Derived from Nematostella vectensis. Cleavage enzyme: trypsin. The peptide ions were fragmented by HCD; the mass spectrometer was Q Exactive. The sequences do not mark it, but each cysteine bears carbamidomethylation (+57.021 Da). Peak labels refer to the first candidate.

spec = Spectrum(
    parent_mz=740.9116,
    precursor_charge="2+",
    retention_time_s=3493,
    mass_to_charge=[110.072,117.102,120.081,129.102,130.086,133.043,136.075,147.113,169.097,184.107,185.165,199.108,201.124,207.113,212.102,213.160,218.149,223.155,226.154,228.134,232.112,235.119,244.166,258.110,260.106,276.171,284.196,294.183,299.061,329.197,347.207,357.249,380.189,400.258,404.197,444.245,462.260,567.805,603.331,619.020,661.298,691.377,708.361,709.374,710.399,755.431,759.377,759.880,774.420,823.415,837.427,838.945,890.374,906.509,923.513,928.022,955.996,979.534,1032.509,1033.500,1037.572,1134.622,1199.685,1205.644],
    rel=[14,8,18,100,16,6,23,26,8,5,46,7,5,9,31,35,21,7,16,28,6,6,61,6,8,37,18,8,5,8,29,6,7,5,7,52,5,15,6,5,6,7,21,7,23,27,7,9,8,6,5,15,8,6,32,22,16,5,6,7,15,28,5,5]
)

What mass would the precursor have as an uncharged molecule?
1479.809 Da, found by subtracting 1.00728 from the m/z and multiplying the difference by 2.

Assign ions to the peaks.
| m/z | ion |
|---|---|
| 147.113 | y1+ +K |
| 218.149 | y2+ +A |
| 444.245 | y4+ +PE |
| 755.431 | y7+ +PTI |
| 923.513 | y9+ +PA |
| 462.260 | y9++ |
| 567.805 | y11++ +PN |
| 1205.644 | y12+ +A |
| 603.331 | y12++ |
| 276.171 | b2+ +FK |
| 347.207 | b3+ +A |
| 1037.572 | b10+ |
| 1134.622 | b11+ +P |
| 129.102 | y1-H2O+ |
| 130.086 | y1-NH3+ |
| 201.124 | y2-NH3+ |
| 906.509 | y9-NH3+ |
| 329.197 | b3-H2O+ |
| 709.374 | b7-NH3+ |
| 380.189 | internal APNP |
| 120.081 | Imm-F |

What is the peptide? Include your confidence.
FKAPNPAPTIPEAK
Chance of being right: 0.99

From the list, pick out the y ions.
y1, y2, y4, y7, y9, y11 and y12.